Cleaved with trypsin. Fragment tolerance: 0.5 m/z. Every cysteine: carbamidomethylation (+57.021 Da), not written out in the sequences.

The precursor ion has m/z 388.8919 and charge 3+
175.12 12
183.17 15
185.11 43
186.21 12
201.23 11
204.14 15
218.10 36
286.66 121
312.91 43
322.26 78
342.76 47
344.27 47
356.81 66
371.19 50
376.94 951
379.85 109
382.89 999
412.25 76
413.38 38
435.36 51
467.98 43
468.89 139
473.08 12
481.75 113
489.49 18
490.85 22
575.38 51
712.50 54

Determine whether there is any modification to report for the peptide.
Yes. Mods: a heavy SILAC label on K4 and a heavy SILAC label on R9.

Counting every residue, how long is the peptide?
It has 9 residues.

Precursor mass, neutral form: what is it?
In daltons, 1163.654, from (m/z − 1.00728) × 3.

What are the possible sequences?
* EVLK[Label:13C(6)15N(2)]DHLHR[Label:13C(6)15N(4)]	near certain

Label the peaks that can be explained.
y1: 185.11
y3^2: 218.10
y4^2: 286.66
y2: 322.26
y5^2: 344.27
b6-H2O^2: 356.81
prec-H2O^3: 382.89
y6^2: 412.25
y3: 435.36
y7^2: 468.89
b8-H2O^2: 481.75
b8^2: 490.85
b5-H2O: 575.38
b6-H2O: 712.50

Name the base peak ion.
Assignment for m/z 382.89: prec-H2O^3, i.e. the whole peptide after loss of water.

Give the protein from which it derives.
Ribosomal RNA small subunit methyltransferase H (rsmH, A6QG79), residues 63 to 71.

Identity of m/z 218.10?
For m/z 218.10, the assignment is y3^2: the last 3 residues (LHR), charge 2+.

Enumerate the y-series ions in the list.
y1, y2, y3, y4, y5, y6 and y7.